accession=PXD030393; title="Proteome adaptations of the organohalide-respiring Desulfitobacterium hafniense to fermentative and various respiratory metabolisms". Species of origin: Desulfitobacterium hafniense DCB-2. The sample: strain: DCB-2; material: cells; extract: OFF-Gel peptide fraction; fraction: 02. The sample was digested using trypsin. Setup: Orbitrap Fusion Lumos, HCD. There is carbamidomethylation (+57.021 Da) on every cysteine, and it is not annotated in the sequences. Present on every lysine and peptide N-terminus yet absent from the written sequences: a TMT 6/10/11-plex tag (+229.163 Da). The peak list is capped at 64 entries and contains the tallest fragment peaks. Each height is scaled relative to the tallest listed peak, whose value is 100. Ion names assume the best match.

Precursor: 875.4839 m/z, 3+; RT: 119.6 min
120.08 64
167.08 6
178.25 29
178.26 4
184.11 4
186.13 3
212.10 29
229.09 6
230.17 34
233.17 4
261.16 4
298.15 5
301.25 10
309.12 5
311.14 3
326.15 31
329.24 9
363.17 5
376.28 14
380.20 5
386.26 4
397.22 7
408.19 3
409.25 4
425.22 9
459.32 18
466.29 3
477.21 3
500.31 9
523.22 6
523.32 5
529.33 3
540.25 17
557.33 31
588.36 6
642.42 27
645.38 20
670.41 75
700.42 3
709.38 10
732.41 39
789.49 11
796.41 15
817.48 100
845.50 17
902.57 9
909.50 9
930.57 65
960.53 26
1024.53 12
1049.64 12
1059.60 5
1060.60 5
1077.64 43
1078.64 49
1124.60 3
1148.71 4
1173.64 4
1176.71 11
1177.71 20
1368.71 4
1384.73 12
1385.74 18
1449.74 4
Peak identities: immonium F at 120.08 | int PN-CO at 184.11 | int PN at 212.10 | int NN at 229.09 | intact tag at 230.17 | int IF-CO at 233.17 | int IF at 261.16 | a1 at 301.25 | int PNN at 326.15 | b1 at 329.24 | y1 at 376.28 | b2 at 386.26 | int VPNN at 425.22 | y2-CH4SO at 459.32 | b3 at 500.31 | y2 at 523.32 | a4 at 529.33 | int PNNVD at 540.25 | b4 at 557.33 | y3-CH4SO at 588.36 | a5 at 642.42 | y4-CH4SO at 645.38 | b5 at 670.41 | y4 at 709.38 | y5-CH4SO at 732.41 | a6 at 789.49 | y5 at 796.41 | b6 at 817.48 | y6-CH4SO at 845.50 | a7 at 902.57 | y6 at 909.50 | b7 at 930.57 | y7-CH4SO at 960.53 | y7 at 1024.53 | a8 at 1049.64 | y8-CH4SO at 1059.60 | b8-NH3 at 1060.60 | b8 at 1077.64 | b8 isotope at 1078.64 | a9 at 1148.71 | y9-CH4SO at 1173.64 | b9 at 1176.71 | y11-CH4SO at 1384.73 | y11-CH4SO isotope at 1385.74
Top candidate: VGNGIFLFVPNNVDISGEM(ox)K
Estimated probability: 99%
Other contenders: none close
Elemental formula: C113[13C]8H192N26[15N]2O34S | Matched intensity: 88% | Backbone bonds with an ion: 15 of 19 | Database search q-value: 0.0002 | From protein: Cell division protein SepF (sepF, Q24TG6) | Organism: Desulfitobacterium hafniense | Measured neutral mass: 2623.430 Da